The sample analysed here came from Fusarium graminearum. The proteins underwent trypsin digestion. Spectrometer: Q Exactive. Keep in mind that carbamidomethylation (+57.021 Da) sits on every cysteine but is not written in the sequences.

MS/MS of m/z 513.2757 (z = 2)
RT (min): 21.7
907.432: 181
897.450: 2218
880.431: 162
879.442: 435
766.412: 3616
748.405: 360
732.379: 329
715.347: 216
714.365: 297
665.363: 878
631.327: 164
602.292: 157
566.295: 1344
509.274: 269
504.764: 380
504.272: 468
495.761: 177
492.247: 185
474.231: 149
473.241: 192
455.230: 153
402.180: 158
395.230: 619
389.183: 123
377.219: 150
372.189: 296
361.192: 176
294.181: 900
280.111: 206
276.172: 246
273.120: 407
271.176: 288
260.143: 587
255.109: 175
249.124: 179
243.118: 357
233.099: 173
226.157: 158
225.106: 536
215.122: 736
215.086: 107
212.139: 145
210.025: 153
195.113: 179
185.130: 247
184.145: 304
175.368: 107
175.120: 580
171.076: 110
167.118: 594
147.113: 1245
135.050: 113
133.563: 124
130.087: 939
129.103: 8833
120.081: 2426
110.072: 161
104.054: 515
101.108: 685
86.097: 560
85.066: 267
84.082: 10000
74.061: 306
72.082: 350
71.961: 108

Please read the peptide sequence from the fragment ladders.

The precursor appears at m/z 513.2757 with charge 2+; its neutral mass is 1024.537 Da.

y series, C-terminal residue first, counted from water plus a proton (19.018):
y1 147.113: +128.095 = K
y2 294.181: +147.068 = F
y3 395.230: +101.049 = T
y4 509.274: +114.044 = N
y5 566.295: +57.021 = G
y6 665.363: +99.068 = V
y7 766.412: +101.049 = T
y8 897.450: +131.038 = M
Delta mass, final y ion to intact peptide (MH+): 128.09 = K

b ladder, read from the N-terminal end, beginning with a proton (1.007):
b2 260.143: +259.136 = a mass that would fit K + M
b3 361.192: +101.049 = T
b(n) 631.327: +270.135 = a mass that would fit N + R
b(n) 732.379: +101.052 = T
b(n) 879.442: +147.063 = F
(MH+ - H2O) less the final b ion: 128.09 = K

Answer: the peptide is KMTVGNTFK, with calculated mass 1024.538 Da.

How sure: 0.99
Fragment ions: 147.113 -> y1+, 294.181 -> y2+, 395.230 -> y3+, 509.274 -> y4+, 566.295 -> y5+, 665.363 -> y6+, 766.412 -> y7+, 897.450 -> y8+, 260.143 -> b2+, 361.192 -> b3+, 631.327 -> b6+, 732.379 -> b7+, 879.442 -> b8+, 129.103 -> y1-H2O+, 130.087 -> y1-NH3+, 276.172 -> y2-H2O+, 377.219 -> y3-H2O+, 492.247 -> y4-NH3+, 748.405 -> y7-H2O+, 880.431 -> y8-NH3+, 243.118 -> b2-NH3+, 714.365 -> b7-H2O+, 715.347 -> b7-NH3+, 101.108 -> a1+, 504.272 -> parent-H2O++, 504.764 -> parent-NH3++, 249.124 -> int(TF), 255.109 -> int(GNT-H2O), 273.120 -> int(GNT), 372.189 -> int(TVGN), 72.082 -> V immonium, 74.061 -> T immonium, 84.082 -> K-NH3 immonium, 104.054 -> M immonium, 120.081 -> F immonium